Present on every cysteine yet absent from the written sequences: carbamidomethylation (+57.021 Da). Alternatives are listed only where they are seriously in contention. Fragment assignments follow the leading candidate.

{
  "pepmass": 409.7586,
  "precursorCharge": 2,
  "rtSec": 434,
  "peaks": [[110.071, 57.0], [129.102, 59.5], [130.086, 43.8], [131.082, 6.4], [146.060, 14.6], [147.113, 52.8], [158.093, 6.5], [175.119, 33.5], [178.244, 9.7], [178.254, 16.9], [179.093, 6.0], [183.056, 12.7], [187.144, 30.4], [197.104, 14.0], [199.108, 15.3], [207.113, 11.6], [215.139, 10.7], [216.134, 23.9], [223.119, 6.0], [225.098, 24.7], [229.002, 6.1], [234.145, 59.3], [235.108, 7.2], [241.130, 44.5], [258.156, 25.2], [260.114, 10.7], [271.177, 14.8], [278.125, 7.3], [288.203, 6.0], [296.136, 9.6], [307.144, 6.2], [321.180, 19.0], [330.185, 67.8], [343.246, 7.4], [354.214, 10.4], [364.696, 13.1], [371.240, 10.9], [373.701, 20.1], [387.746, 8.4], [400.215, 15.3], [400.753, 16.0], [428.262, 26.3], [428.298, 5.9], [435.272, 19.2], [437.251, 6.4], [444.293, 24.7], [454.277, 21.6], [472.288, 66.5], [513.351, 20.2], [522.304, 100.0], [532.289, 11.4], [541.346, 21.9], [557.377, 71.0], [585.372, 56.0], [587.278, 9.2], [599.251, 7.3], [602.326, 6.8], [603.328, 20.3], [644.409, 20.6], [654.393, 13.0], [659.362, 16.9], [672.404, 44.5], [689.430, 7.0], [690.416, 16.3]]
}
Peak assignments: [(147.113, "y1+"), (234.145, "y2+"), (258.156, "b2+"), (371.240, "b3+"), (472.288, "b4+"), (585.372, "b5+"), (672.404, "b6+"), (129.102, "y1-H2O+"), (130.086, "y1-NH3+"), (216.134, "y2-H2O+"), (241.130, "b2-NH3+"), (354.214, "b3-NH3+"), (454.277, "b4-H2O+"), (654.393, "b6-H2O+"), (343.246, "a3+"), (444.293, "a4+"), (557.377, "a5+"), (644.409, "a6+"), (400.753, "p-H2O++")]
Candidate: TRLTISK
Posterior probability: 95%
Mods: none; Calculated monoisotopic mass: 817.5022 Da; Mass error: +0.6 ppm; Explained intensity: 46%; Cleavages seen: 5 of 6; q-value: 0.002; Neutral mass: 817.503 Da

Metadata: Sampled organism(s): Homo sapiens. Recorded for this sample: material: blood plasma IgG; clinical group: healthy control. The peptides come from proteins digested with trypsin. Run on Orbitrap Fusion Lumos, fragmented with HCD.